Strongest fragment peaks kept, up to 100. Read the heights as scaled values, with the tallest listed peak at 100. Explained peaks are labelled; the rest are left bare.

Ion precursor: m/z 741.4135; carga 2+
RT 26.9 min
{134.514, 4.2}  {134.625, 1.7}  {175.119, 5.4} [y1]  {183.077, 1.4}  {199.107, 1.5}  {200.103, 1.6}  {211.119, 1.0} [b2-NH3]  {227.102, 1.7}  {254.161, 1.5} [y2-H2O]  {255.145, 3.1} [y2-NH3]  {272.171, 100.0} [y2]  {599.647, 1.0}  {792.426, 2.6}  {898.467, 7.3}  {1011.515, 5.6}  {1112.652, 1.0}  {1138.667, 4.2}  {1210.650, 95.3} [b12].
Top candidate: ARQQVASLIGADPR, about even, 60%
Observed mass: 1480.812 Da

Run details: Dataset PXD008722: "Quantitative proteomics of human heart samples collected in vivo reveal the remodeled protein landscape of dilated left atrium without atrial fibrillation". Source species: Homo sapiens. Sample details: material: right atrium biopsy; clinical group: mitral valve regurgitation; fraction: 7. The protease used was trypsin. Fragmentation by HCD; spectra measured on Q Exactive.